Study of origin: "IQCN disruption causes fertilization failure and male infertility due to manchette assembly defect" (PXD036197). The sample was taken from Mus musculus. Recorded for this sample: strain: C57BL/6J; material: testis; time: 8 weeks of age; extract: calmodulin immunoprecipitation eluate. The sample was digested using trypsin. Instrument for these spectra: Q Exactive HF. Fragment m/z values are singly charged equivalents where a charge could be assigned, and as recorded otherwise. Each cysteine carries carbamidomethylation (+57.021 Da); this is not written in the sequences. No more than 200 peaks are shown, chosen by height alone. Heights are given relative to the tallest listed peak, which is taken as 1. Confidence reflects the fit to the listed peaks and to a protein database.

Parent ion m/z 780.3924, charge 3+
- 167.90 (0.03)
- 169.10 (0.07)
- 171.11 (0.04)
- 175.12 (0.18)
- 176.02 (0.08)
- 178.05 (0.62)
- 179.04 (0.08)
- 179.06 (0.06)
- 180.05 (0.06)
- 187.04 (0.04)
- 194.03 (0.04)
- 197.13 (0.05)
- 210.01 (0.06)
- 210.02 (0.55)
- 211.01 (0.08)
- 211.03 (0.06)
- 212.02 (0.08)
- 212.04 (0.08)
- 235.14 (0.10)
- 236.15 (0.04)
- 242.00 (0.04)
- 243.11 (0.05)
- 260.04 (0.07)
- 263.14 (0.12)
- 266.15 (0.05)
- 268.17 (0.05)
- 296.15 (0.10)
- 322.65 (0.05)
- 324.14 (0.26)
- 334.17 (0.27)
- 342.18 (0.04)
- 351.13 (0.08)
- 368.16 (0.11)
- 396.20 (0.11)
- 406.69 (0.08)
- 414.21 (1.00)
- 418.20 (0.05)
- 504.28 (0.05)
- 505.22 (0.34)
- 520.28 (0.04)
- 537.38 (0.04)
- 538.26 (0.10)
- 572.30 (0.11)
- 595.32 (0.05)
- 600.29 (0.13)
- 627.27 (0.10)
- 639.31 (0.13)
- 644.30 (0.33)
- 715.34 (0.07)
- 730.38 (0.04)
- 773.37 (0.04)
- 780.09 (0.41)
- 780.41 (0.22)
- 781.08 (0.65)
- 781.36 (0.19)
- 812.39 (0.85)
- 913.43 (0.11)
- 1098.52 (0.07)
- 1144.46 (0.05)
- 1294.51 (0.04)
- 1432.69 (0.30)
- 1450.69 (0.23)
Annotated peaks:
175.12 → y_1
235.14 → a_2
263.14 → b_2
266.15 → PPA internal
268.17 → GLP internal
322.65 → y_5++
334.17 → b_3
406.69 → y_7++
418.20 → y_3
504.28 → b_5
627.27 → y_5-NH3
644.30 → y_5
715.34 → y_6
773.37 → y_15-H2O++
812.39 → y_7
913.43 → y_8
1098.52 → y_10
1432.69 → y_14-H2O
1450.69 → y_14
Suggested sequence: YVAVAQSGLPPASGQTPAPEQDR (99%)
PTMs: none
Elemental formula: C101H159N29O35
Precursor mass error: +0.0 ppm
Bond coverage: 11 of 22
From protein: Capping protein-inhibiting regulator of actin dynamics (Cracd, Q5PR69)
Taxon: Mus musculus
Neutral mass: 2338.155 Da
Order not fixed by the main ion series: Y1-V2, V4-A5, Q6-L9, P10-S13, G14-Q15, P19-E20, Q21-D22